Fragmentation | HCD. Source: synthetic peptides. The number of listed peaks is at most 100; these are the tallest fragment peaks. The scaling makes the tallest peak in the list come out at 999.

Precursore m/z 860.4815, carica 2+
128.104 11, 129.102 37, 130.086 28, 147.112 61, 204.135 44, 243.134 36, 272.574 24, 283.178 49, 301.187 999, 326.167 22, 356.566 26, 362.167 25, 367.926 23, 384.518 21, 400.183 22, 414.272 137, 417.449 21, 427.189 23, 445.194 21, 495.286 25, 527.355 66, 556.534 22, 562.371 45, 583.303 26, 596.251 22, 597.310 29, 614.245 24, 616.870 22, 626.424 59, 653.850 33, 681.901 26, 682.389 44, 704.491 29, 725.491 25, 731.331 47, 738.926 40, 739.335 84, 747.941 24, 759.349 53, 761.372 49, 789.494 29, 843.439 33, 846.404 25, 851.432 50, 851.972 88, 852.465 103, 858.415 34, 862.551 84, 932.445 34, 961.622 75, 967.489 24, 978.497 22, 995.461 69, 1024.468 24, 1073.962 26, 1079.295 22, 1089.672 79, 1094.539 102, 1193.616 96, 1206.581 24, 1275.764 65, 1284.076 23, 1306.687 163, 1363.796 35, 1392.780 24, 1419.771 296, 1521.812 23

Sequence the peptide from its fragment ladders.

Precursor at m/z 860.4815 and 2+, hence neutral mass 1718.948 Da.

y ions read from the C-terminal end; the starting point is water plus a proton (19.018):
y1 147.112: +128.094 = K
y2 204.135: +57.023 = G
y3 301.187: +97.052 = P
y4 414.272: +113.085 = L/I
y5 527.355: +113.083 = L/I
y6 626.424: +99.069 = V
y7 725.491: +99.067 = V
y8 862.551: +137.060 = H
y9 961.622: +99.071 = V
y10 1089.672: +128.050 = Q
y11 1275.764: +186.092 = W
Last y -> MH+ (whole peptide): 444.19 = an unresolved gap

Reading the b ions from the N-terminus, with a proton (1.007) as the start:
b? 759.349: +758.342 = an unresolved gap
b? 858.415: +99.066 = V
b? 995.461: +137.046 = H
b? 1094.539: +99.078 = V
b? 1193.616: +99.077 = V
b? 1306.687: +113.071 = L/I
b? 1419.771: +113.084 = L/I
MH+ minus water minus the last b ion: 282.17 = an unresolved gap

Together the steps give [444.19]WQVHVVLLPGK, with each open stretch written as its mass. Leu and Ile weigh the same, so both are written L.

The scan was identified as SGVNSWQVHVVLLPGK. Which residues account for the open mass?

SGVNS accounts for the 444.19 gap (calc. 444.197).
Its calculated mass is 1718.947 Da, and the precursor gives 1718.948.

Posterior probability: 99%
Annotation:
y1-H2O 129.10
y1-NH3 130.09
y1 147.11
y2 204.14
y3-H2O 283.18
y3 301.19
y4 414.27
b5-H2O 427.19
y5 527.36
b11 2+ 597.31
y6 626.42
b12 2+ 653.85
y12 2+ 681.90
y7 725.49
y13 2+ 738.93
b7 759.35
p-NH3 2+ 851.97
b8 858.42
y8 862.55
y9 961.62
b9 995.46
y10 1089.67
b10 1094.54
b11 1193.62
y11 1275.76
b12 1306.69
b13 1419.77